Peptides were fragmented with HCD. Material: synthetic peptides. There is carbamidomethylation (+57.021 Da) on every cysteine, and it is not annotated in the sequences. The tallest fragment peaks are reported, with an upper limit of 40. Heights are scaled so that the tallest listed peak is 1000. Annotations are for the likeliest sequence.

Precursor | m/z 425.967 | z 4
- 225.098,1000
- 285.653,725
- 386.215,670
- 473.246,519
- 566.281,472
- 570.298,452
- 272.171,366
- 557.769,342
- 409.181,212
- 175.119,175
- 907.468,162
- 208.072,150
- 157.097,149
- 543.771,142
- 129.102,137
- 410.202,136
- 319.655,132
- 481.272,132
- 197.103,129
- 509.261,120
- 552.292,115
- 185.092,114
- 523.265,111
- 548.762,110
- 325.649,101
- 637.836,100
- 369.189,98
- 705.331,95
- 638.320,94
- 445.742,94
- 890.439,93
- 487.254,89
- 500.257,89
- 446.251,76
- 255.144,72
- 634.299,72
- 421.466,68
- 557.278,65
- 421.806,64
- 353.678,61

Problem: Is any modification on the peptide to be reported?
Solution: No, there is none to report.

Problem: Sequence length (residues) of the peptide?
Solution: 16 amino acid residues.

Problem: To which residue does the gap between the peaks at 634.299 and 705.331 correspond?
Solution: Observed difference: 71.032. Matching residue: alanine (A). Residue mass: 71.037.

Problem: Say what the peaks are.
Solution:
175.119 → y1 +R
272.171 → y2 +P
386.215 → y3 +N
473.246 → y4 +S
570.298 → y5 +P
285.653 → y5++
225.098 → b2 +SH
409.181 → b4 +PS
634.299 → b6 +PQ
705.331 → b7 +A
509.261 → b10++ +KPS
566.281 → b11++ +N
255.144 → y2-NH3
369.189 → y3-NH3
552.292 → y5-H2O
637.836 → y12-H2O++
638.320 → y12-NH3++
500.257 → b10-H2O++
557.278 → b11-H2O++
557.769 → b11-NH3++
197.103 → a2
421.466 → precursor-H2O++++
157.097 → internal PS-CO
185.092 → internal PS
410.202 → internal PSPQ

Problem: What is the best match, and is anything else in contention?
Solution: SHPSPQAKPSNPSNPR (99%)